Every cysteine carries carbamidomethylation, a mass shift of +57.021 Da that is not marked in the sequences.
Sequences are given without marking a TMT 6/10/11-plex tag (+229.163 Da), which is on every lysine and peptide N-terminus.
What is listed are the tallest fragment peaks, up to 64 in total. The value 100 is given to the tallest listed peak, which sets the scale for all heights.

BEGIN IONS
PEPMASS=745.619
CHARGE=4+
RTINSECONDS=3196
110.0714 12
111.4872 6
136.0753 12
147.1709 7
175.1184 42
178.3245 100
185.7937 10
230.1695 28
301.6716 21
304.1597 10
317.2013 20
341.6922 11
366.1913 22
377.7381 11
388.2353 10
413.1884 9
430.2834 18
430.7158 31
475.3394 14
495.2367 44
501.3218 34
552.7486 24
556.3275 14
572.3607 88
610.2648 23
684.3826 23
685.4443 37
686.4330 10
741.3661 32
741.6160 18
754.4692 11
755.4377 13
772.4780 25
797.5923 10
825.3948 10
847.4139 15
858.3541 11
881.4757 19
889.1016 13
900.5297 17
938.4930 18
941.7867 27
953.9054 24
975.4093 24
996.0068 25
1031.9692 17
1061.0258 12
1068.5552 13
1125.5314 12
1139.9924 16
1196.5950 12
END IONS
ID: SLAALSQIAYQRNDDDEEEAARER
Match confidence: very strong, 99%
Close rivals: n/a
Molecular formula: C120[13C]4H200N37[15N]O47
Backbone bonds with an ion: 15 of 23
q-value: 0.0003
Protein: Isoform 3 of Caldesmon (CALD1, Q05682-3)
Species: Homo sapiens
Precursor neutral mass: 2978.447 Da
Residues whose order the peaks leave open: I8-D14, A20-R22
Labelled peaks:
175.12 → y1
304.16 → y2
301.67 → y5 2+
366.19 → y6 2+
430.72 → y7 2+
495.24 → y8 2+
552.75 → y9 2+
610.26 → y10 2+
317.20 → b1
430.28 → b2
501.32 → b3
572.36 → b4
685.44 → b5
772.48 → b6
900.53 → b7
938.49 → b15 2+
996.01 → b16 2+
858.35 → y14-NH3 2+
975.41 → y16-NH3 2+
1031.97 → y17-NH3 2+
754.47 → b6-H2O
741.37 → precursor-NH3 4+
136.08 → immonium Y
230.17 → intact tag
741.62 → precursor-NH3 4+ M+1

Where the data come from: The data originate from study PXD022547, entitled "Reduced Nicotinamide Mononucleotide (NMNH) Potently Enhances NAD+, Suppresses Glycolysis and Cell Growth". Source species: Homo sapiens. Proteins extracted in 8 M urea, reduced, alkylated, trypsin digested 14 h, TMT sixplex labelled, pooled, desalted, HPLC fractionated; nano-LC-MS/MS on Orbitrap Fusion Lumos in data-dependent acquisition. Recorded for this sample: material: cultured cells. Cleavage enzyme: trypsin. Spectra were recorded on Orbitrap Fusion Lumos using HCD fragmentation.